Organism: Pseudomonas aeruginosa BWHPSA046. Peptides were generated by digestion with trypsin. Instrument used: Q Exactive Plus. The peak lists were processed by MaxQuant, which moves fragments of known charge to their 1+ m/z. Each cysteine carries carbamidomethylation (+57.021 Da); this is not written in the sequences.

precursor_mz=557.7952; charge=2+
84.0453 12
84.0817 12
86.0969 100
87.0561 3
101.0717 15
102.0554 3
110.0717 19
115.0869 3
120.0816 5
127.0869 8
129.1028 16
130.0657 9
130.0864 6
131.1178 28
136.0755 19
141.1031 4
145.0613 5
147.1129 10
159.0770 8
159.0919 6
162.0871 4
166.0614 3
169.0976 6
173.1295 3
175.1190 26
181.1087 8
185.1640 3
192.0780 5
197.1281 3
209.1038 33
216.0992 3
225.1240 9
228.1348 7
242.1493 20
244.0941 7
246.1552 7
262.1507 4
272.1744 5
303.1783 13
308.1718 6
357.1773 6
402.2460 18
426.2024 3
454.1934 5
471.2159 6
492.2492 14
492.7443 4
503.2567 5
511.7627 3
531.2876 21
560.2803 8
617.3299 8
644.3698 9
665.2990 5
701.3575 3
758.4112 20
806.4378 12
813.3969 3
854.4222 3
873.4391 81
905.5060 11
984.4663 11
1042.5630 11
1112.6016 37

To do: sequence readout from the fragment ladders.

The precursor's neutral mass is 1113.576 Da, given m/z 557.7952 and charge 2+.

y ions: C-terminus first, starting mass water plus a proton (19.018):
y1 175.1190: +156.1012 = R
y2 246.1552: +71.0362 = A
y3 303.1783: +57.0231 = G
y4 402.2460: +99.0677 = V
y5 531.2876: +129.0416 = E
y6 644.3698: +113.0822 = L/I
y7 758.4112: +114.0414 = N
y8 873.4391: +115.0279 = D
MH+ - last y ion: 241.14 = possibly L/I + Q (order not shown)

b ladder, read from the N-terminal end, beginning with a proton (1.007):
b2 242.1493: +241.1420 = possibly L/I + Q (order not shown)
b3 357.1773: +115.0280 = D
b4 471.2159: +114.0386 = N

From these steps alone: [241.1420 Da]DNLEVGAR. Mass does not tell L from I, so L stands for either.

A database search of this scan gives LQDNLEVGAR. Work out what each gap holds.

241.1420 Da is LQ, whose residues add up to 241.143.
Total: 1113.578 Da calculated, 1113.576 Da from the precursor.

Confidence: very strong, 99%
Peak identities: {"Imm-L/I": 86.0969, "y8": 873.4391, "y1": 175.1190, "y5": 531.2876, "y7": 758.4112, "b2": 242.1493, "y4": 402.2460, "Imm-Q": 101.0717, "y9-H2O 2+": 492.2492, "y3": 303.1783, "Imm-E-H2O": 84.0453, "y9-NH3": 984.4663, "b2-NH3": 225.1240, "y6": 644.3698, "int. NL": 228.1348, "y2": 246.1552, "int. QD": 244.0941, "b3": 357.1773, "b4": 471.2159, "b4-NH3": 454.1934, "y9-NH3 2+": 492.7443, "Imm-N": 87.0561, "Imm-E": 102.0554, "int. QD-CO": 216.0992}